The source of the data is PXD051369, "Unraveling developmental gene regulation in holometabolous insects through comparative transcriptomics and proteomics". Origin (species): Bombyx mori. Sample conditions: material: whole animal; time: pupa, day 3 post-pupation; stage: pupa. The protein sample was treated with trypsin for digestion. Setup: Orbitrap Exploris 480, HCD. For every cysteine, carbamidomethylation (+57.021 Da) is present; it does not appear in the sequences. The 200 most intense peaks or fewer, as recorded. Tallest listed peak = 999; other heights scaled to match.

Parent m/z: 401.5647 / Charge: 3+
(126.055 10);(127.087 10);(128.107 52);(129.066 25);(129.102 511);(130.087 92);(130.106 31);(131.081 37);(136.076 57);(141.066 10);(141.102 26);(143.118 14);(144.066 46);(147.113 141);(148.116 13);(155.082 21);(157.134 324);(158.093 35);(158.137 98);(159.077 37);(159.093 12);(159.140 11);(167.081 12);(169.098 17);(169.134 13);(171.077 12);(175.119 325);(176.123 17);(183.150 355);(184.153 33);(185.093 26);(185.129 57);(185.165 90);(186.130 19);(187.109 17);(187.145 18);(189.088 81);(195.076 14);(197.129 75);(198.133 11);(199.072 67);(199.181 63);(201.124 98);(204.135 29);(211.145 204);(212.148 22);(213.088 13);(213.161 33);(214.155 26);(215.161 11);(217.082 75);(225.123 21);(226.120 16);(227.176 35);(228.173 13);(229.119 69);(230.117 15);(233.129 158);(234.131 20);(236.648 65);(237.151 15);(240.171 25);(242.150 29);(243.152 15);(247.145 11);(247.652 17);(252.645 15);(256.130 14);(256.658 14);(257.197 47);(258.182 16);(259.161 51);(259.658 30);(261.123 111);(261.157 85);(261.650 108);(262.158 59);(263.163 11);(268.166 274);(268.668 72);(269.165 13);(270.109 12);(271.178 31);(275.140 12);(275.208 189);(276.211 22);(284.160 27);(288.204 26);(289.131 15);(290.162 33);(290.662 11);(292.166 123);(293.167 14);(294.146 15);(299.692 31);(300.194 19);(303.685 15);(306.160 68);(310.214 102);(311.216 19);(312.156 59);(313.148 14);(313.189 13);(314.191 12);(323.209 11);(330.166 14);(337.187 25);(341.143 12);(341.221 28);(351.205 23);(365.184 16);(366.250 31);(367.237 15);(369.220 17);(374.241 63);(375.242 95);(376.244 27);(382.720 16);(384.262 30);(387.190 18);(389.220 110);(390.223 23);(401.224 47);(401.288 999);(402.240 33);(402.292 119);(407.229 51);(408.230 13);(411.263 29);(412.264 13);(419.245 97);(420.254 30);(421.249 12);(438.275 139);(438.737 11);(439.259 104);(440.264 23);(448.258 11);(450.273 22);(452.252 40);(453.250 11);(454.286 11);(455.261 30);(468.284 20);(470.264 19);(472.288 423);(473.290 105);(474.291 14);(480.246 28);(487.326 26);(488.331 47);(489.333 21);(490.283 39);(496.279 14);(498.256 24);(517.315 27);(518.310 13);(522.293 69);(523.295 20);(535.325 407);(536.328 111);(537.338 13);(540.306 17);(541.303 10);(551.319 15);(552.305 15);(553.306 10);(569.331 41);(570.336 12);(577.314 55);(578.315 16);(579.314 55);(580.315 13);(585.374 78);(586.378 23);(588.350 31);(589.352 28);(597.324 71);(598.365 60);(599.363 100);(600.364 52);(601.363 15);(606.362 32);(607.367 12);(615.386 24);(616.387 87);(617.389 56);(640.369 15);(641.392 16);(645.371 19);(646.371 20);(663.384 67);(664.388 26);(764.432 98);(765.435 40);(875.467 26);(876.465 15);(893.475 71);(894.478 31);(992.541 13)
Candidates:
1) PIVETGAPYKK (99%)
Precursor mass error: +1.3 ppm; Bonds covered: 9 of 10; Source protein: SHSP domain-containing protein (A0A8R2LV58); Protein's organism: Bombyx mori; Neutral mass: 1201.672 Da; Peptide ends: one end was not made by the enzyme
Annotated peaks: y1-H2O (129.102) | y4 (535.325) | a2 (183.150) | y4++ (268.166) | b2 (211.145) | y2 (275.208) | y1 (147.113) | y3 (438.275) | y4 M+1 (536.328) | int PYK (389.220) | b4 (439.259) | b3 (310.214) | y7 (764.432) | y1-NH3 (130.087) | y4++ M+1 (268.668) | y8 (893.475) | b6 (597.324) | b5-H2O (522.293) | y6 (663.384) | int VET-H2O (312.156) | Y immonium (136.076) | b6-H2O (579.314) | y2-H2O (257.197) | a6 (569.331) | y7 M+1 (765.435) | a2 M+1 (184.153) | y5 (606.362) | y8 M+1 (894.478) | y1-H2O M+1 (130.106) | a4 (411.263) | y4-H2O (517.315) | y6 M+1 (664.388) | y8-H2O (875.467) | int PYK M+1 (390.223) | b4 M+1 (440.264) | b2 M+1 (212.148) | y2 M+1 (276.211) | b5-H2O M+1 (523.295) | b3 M+1 (311.216) | int VETG (387.190) | b5 (540.306) | y7++ (382.720) | int GAP (226.120) | y2-NH3 (258.182) | y8-H2O M+1 (876.465) | y5++ (303.685) | int VET (330.166) | y9 (992.541) | b6-H2O M+1 (580.315) | y1 M+1 (148.116) | a4 M+1 (412.264) | y5 M+1 (607.367) | b4-H2O (421.249) | a6 M+1 (570.336)